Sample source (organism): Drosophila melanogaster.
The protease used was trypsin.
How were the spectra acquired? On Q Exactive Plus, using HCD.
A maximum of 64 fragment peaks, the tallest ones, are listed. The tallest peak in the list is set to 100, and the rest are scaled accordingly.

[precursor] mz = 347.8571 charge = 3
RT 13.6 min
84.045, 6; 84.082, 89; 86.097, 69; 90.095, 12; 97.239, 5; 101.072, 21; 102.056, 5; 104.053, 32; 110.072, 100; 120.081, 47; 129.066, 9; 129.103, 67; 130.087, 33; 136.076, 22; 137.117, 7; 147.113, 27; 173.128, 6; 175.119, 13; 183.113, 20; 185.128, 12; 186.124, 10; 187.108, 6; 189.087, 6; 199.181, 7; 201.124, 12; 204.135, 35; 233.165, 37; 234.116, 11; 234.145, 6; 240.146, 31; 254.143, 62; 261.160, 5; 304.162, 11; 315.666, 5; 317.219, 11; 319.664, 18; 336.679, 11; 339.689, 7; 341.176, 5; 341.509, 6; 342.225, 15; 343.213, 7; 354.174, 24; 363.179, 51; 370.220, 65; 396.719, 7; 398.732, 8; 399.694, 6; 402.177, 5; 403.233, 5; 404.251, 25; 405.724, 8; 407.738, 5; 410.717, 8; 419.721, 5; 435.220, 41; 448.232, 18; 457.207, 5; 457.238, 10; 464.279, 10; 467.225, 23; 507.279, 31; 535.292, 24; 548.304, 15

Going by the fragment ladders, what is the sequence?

With a charge of 3+, the precursor at m/z 347.8571 amounts to 1040.549 Da as a neutral molecule.

y ions in order from the C-terminus, measured from water plus a proton (19.018):
y1 147.113: +128.095 = K
y2 204.135: +57.022 = G
y3 317.219: +113.084 = L/I
y4 404.251: +87.032 = S
y5 535.292: +131.041 = M
Delta mass, final y ion to intact peptide (MH+): 506.26 = an unread stretch

b series from the N-terminal end, starting value H+ (1.007):
b ion 370.220: +369.213 = an unread stretch
b ion 507.279: +137.059 = H

Together the steps give (369.213 Da)HMSLGK, with each open stretch written as its mass. Each L may be isoleucine.

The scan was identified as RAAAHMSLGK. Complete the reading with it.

RAAA accounts for the 369.213 gap (calc. 369.212).
Its calculated mass is 1040.555 Da, and the precursor gives 1040.549.

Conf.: fairly high, 90%
Peaks accounted for: {"immonium K-17": 84.082, "immonium L/I": 86.097, "immonium M": 104.053, "immonium H": 110.072, "y(1)-18": 129.103, "y(1)-17": 130.087, "y(1)": 147.113, "internal SL-28": 173.128, "internal SL-18": 183.113, "y(2)-18": 186.124, "y(2)-17": 187.108, "internal SL": 201.124, "y(2)": 204.135, "b(5)^2+": 254.143, "y(3)": 317.219, "b(6)^2+": 319.664, "y(6)^2+": 336.679, "a(4)": 342.225, "b(7)-18^2+": 354.174, "b(7)^2+": 363.179, "b(4)": 370.220, "y(4)": 404.251, "b(8)-18^2+": 410.717, "b(8)^2+": 419.721, "b(9)^2+": 448.232, "b(5)": 507.279, "y(5)": 535.292}